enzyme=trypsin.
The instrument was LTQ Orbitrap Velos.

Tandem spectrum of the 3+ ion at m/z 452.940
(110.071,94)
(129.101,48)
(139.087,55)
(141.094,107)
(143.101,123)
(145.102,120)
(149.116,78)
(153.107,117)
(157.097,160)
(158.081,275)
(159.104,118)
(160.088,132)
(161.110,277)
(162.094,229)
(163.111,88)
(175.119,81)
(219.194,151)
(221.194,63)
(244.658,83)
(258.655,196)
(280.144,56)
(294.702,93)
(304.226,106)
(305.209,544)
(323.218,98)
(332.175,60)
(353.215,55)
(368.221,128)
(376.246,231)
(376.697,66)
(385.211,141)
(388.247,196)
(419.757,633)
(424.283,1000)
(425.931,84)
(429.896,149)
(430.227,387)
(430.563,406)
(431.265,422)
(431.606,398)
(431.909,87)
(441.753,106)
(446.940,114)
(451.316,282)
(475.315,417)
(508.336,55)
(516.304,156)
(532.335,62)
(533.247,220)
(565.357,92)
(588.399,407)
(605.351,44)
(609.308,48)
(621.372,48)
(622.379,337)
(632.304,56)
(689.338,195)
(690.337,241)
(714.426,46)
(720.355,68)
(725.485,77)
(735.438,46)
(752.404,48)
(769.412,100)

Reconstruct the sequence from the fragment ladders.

Precursor (3+) at m/z 452.940: neutral mass 1355.798 Da.

y fragments, read from the C-terminus, starting with one water and one proton (19.018):
y1 451.316: +432.298 = K(+304.21)
y2 565.357: +114.041 = N
y3 622.379: +57.022 = G
y4 769.412: +147.033 = M(+15.99)
Subtracting the last y ion from MH+: 587.39 = an open gap

b series (read from the N-terminus; start 1.007, a proton):
b1 376.246: +375.239 = A with the terminal +304.21
b2 475.315: +99.069 = V
b3 588.399: +113.084 = L/I
b4 735.438: +147.039 = M(+15.99)
From the last b ion to the whole peptide (MH+ - H2O): 603.36 = an open gap

For the matched peptide, [iTRAQ8plex]-AVLM[Oxidation]GNK[iTRAQ8plex], the calculated mass is 1355.806 Da. The mass differences alone cannot distinguish L from I.

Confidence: almost certain
Ion assignments:
m/z 305.209: cleaved tag
m/z 376.246: b1
m/z 376.697: y4-NH3++
m/z 385.211: y4++
m/z 431.606: precursor-CH4SO+++
m/z 441.753: y5++
m/z 446.940: precursor-H2O+++
m/z 451.316: y1
m/z 475.315: b2
m/z 565.357: y2
m/z 588.399: b3
m/z 605.351: y3-NH3
m/z 622.379: y3
m/z 735.438: b4
m/z 769.412: y4